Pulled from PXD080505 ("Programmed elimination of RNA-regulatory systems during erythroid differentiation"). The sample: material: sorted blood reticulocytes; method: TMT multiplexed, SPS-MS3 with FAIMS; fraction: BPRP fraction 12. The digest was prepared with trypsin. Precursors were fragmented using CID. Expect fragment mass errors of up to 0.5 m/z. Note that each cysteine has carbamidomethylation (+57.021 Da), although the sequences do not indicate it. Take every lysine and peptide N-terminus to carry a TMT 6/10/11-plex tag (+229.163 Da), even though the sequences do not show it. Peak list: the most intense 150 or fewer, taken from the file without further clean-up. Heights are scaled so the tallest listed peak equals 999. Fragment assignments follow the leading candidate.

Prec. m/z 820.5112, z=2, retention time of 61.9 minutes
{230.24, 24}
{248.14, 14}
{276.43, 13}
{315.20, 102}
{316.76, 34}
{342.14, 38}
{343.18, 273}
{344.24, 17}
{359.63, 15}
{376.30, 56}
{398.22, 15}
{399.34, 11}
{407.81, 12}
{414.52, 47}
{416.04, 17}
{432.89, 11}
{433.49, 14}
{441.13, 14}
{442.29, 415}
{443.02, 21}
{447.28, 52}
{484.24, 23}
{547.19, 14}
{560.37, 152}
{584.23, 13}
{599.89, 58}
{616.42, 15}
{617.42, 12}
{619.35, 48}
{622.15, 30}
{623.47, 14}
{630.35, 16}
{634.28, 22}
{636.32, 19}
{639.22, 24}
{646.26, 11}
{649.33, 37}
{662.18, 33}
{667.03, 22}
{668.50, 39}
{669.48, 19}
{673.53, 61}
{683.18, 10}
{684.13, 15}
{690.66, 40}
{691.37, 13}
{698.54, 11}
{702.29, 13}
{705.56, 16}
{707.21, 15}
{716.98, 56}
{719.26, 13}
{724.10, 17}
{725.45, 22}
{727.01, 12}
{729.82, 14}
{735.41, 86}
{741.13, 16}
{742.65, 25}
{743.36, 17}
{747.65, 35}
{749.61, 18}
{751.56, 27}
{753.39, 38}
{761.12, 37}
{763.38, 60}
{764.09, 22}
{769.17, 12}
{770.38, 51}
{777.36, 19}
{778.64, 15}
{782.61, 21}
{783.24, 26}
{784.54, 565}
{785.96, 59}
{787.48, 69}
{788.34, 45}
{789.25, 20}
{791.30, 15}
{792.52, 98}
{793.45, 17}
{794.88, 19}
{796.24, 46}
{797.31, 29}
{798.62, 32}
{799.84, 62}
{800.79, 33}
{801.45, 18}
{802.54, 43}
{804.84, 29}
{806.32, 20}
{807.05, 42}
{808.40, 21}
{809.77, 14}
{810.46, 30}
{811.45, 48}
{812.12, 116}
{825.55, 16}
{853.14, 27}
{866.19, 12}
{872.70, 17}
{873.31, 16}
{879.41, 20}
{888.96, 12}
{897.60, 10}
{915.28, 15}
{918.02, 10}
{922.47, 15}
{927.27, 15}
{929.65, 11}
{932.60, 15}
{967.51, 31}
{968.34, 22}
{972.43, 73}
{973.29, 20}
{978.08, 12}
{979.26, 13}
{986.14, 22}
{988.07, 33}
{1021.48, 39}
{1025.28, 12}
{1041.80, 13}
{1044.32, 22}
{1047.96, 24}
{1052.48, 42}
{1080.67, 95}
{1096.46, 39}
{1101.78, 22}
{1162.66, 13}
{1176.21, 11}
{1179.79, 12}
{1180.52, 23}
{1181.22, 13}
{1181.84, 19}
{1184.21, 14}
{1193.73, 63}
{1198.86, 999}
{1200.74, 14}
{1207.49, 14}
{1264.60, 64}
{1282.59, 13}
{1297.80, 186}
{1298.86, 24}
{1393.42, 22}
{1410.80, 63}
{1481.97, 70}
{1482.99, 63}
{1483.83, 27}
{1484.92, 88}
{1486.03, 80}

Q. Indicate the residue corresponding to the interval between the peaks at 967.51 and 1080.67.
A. A difference of 113.16 is observed; it matches leucine or isoleucine (L/I), residue mass 113.08.

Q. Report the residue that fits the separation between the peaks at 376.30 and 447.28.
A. With a residue mass of 71.04, alanine (A) matches the gap of 70.98.

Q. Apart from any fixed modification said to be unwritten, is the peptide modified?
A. Modifications to report: none.

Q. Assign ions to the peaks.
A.
y9 1198.86
b2 442.29
b1 343.18
y10 1297.80
y3 560.37
a1 315.20
b8 1080.67
y7 972.43
y5 787.48
b10 1264.60
b9 1193.73
y4 673.53
y1 376.30
y2 447.28
y5-NH3 770.38
y5 isotope 788.34
b4 668.50
b7 967.51
y10 isotope 1298.86
b7 isotope 968.34
b5 725.45
y7 isotope 973.29
b4 isotope 669.48

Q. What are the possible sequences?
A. IVPEGQNILAK 99%

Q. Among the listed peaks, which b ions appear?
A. b1, b2, b4, b5, b7, b8, b9 and b10.